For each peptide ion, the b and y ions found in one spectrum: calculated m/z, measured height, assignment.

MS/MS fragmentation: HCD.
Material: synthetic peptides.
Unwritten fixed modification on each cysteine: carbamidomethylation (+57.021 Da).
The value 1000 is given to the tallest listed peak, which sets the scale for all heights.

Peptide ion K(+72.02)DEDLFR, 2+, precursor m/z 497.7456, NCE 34
mz[175.1190]=284 <y1>
mz[316.1503]=156 <b2>
mz[322.1874]=128 <y2>
mz[337.1556]=4 <b5++>
mz[435.2714]=346 <y3>
mz[445.1929]=60 <b3>
mz[550.2984]=230 <y4>
mz[560.2198]=39 <b4>
mz[673.3039]=6 <b5>
mz[679.3409]=595 <y5>
mz[794.3679]=1000 <y6>

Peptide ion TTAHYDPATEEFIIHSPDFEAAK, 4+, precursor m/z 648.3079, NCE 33
mz[147.1128]=210 <y1>
mz[203.1026]=202 <b2>
mz[218.1499]=143 <y2>
mz[289.1870]=155 <y3>
mz[345.1481]=167 <b6++>
mz[372.1891]=54 <y10+++>
mz[389.1925]=72 <y7++>
mz[393.6745]=91 <b7++>
mz[411.1987]=162 <b4>
mz[418.2296]=41 <y4>
mz[429.1931]=63 <b8++>
mz[479.7169]=40 <b9++>
mz[501.2380]=324 <y9++>
mz[557.7800]=96 <y10++>
mz[565.2980]=139 <y5>
mz[574.2620]=110 <b5>
mz[614.3220]=107 <y11++>
mz[680.3250]=66 <y6>
mz[687.8563]=146 <y12++>
mz[689.2889]=1000 <b6>
mz[752.3776]=196 <y13++>
mz[777.3777]=455 <y7>
mz[786.3417]=114 <b7>
mz[816.8989]=149 <y14++>
mz[830.3922]=29 <y22+++>
mz[857.3788]=332 <b8>
mz[864.4098]=543 <y8>
mz[867.4227]=194 <y15++>
mz[958.4265]=37 <b9>
mz[1001.4687]=508 <y9>
mz[1114.5527]=243 <y10>
mz[1216.5117]=32 <b11>
mz[1227.6368]=50 <y11>

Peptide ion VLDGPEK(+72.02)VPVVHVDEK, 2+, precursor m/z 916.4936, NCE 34
mz[147.1128]=47 <y1>
mz[213.1598]=72 <b2>
mz[276.1554]=74 <y2>
mz[328.1867]=33 <b3>
mz[385.2082]=23 <b4>
mz[391.1823]=123 <y3>
mz[490.2508]=89 <y4>
mz[627.3097]=334 <y5>
mz[724.3932]=40 <y12++>
mz[726.3781]=164 <y6>
mz[752.9039]=14 <y13++>
mz[811.4196]=69 <b7>
mz[825.4465]=29 <y7>
mz[910.4880]=37 <b8>
mz[922.4993]=1000 <y8>
mz[1021.5677]=241 <y9>
mz[1221.6837]=90 <y10>
mz[1350.7263]=19 <y11>
mz[1447.7792]=53 <y12>
mz[1504.8005]=43 <y13>
mz[1619.8275]=52 <y14>

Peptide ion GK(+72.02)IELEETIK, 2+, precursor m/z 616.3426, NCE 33
mz[147.1128]=256 <y1>
mz[258.1448]=1000 <b2>
mz[260.1969]=233 <y2>
mz[361.2445]=157 <y3>
mz[371.2289]=120 <b3>
mz[490.2871]=128 <y4>
mz[500.2715]=36 <b4>
mz[587.8319]=12 <y9++>
mz[613.3555]=6 <b5>
mz[619.3297]=159 <y5>
mz[732.4138]=293 <y6>
mz[742.3981]=6 <b6>
mz[861.4564]=597 <y7>
mz[871.4407]=10 <b7>
mz[972.4884]=14 <b8>
mz[974.5405]=851 <y8>

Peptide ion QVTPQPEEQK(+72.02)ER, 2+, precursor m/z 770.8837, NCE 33
mz[175.1190]=362 <y1>
mz[228.1343]=44 <b2>
mz[329.1819]=15 <b3>
mz[426.2347]=9 <b4>
mz[504.2776]=536 <y3>
mz[554.2933]=17 <b5>
mz[632.3362]=1000 <y4>
mz[706.8544]=135 <y11++>
mz[780.3887]=127 <b7>
mz[909.4312]=16 <b8>
mz[1313.6332]=13 <y10>
mz[1412.7015]=31 <y11>

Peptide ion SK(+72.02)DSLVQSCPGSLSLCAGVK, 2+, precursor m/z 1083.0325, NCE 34
mz[147.1128]=373 <y1>
mz[246.1812]=188 <y2>
mz[288.1554]=962 <b2>
mz[303.2027]=199 <y3>
mz[374.2398]=204 <y4>
mz[403.1823]=1000 <b3>
mz[490.2144]=351 <b4>
mz[702.3668]=281 <b6>
mz[1463.6981]=332 <y14>

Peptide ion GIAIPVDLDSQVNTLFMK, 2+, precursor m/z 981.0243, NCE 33
mz[147.1128]=250 <y1>
mz[171.1128]=471 <b2>
mz[242.1499]=1000 <b3>
mz[355.2340]=48 <b4>
mz[639.3535]=56 <y5>
mz[753.3964]=214 <y6>
mz[852.4648]=84 <y7>
mz[860.4529]=132 <y15++>
mz[981.5251]=341 <b10>
mz[1067.5554]=113 <y9>
mz[1182.5823]=101 <y10>
mz[1208.6521]=110 <b12>
mz[1410.6934]=127 <y12>
mz[1606.8146]=355 <y14>
mz[1719.8986]=860 <y15>

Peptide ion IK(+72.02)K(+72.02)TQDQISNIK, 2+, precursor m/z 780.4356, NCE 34
mz[147.1128]=167 <y1>
mz[260.1969]=116 <y2>
mz[314.2074]=656 <b2>
mz[374.2398]=124 <y3>
mz[461.2718]=480 <y4>
mz[514.3235]=290 <b3>
mz[574.3559]=142 <y5>
mz[615.3712]=37 <b4>
mz[623.8355]=14 <y10++>
mz[702.4145]=172 <y6>
mz[723.8936]=108 <y11++>
mz[817.4414]=226 <y7>
mz[858.4567]=26 <b6>
mz[945.5000]=267 <y8>
mz[986.5153]=57 <b7>
mz[1046.5476]=976 <y9>
mz[1099.5994]=17 <b8>
mz[1246.6637]=1000 <y10>
mz[1300.6743]=20 <b10>
mz[1446.7799]=39 <y11>

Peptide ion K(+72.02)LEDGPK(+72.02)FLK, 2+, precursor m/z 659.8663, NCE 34
mz[147.1128]=185 <y1>
mz[260.1969]=111 <y2>
mz[314.2074]=227 <b2>
mz[407.2653]=202 <y3>
mz[443.2500]=180 <b3>
mz[503.2662]=12 <y8++>
mz[558.2770]=39 <b4>
mz[607.3813]=25 <y4>
mz[615.2985]=18 <b5>
mz[704.4341]=126 <y5>
mz[712.3512]=21 <b6>
mz[761.4556]=579 <y6>
mz[876.4825]=368 <y7>
mz[912.4673]=32 <b7>
mz[1005.5251]=1000 <y8>
mz[1118.6093]=447 <y9>